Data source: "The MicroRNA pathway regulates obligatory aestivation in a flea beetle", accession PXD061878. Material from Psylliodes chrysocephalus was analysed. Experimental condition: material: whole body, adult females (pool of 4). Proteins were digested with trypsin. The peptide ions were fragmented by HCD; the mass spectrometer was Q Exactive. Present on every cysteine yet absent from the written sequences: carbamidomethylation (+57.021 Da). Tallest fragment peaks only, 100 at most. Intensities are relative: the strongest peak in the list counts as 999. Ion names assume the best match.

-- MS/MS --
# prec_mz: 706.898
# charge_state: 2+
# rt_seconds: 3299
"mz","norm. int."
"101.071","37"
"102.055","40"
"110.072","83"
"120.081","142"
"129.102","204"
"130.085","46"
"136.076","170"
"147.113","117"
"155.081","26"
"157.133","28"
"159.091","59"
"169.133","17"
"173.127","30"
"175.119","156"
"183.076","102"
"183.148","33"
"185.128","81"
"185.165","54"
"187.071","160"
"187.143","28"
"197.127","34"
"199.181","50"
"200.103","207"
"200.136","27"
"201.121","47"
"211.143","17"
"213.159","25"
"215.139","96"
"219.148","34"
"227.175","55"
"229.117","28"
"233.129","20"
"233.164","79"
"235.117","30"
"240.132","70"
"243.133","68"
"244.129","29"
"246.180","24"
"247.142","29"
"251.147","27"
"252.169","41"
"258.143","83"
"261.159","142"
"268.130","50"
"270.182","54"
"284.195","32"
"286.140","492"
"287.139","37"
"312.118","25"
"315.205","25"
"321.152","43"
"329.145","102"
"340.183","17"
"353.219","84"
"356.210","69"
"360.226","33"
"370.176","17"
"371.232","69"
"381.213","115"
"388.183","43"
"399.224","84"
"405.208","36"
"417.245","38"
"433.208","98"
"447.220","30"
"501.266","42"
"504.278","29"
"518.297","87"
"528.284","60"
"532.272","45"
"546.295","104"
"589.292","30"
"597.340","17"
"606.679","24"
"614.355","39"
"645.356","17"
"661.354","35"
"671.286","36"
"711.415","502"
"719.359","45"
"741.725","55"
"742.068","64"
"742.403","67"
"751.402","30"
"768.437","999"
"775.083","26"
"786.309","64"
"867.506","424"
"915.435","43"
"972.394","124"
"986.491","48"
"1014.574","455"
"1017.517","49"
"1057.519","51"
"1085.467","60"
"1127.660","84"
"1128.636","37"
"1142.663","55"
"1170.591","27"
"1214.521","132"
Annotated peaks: y8 (768.437) | y7 (711.415) | b3 (286.140) | y10 (1014.574) | y9 (867.506) | b2 (187.071) | y1 (175.119) | imm(F) (120.081) | internal IF (261.159) | b4-H2O (381.213) | b5 (546.295) | a5 (518.297) | y11 (1127.660) | b4 (399.224) | a3 (258.143) | internal AI (185.128) | internal IF-CO (233.164) | y7++ (356.210) | a4 (371.232) | b5-H2O (528.284) | internal GVI (270.182) | internal VI-CO (185.165) | b3-H2O (268.130) | a1 (102.055) | internal FV-CO (219.148) | internal VIF (360.226) | internal FV (247.142) | internal AI-CO (157.133) | internal GP (155.081) | internal VI (213.159) | y6-NH3 (597.340) | b6 (645.356)
Candidate: EGVIFVGPPASAIR
ID confidence: 99%
Intensity explained: 57%; Source protein: Methylcrotonoyl-CoA carboxylase subunit alpha, mitochondrial (PSYICH_LOCUS3773, A0A9P0G5B5); Taxon: Psylliodes chrysocephalus; Residues the ladder does not order: E1-G2, P8-I13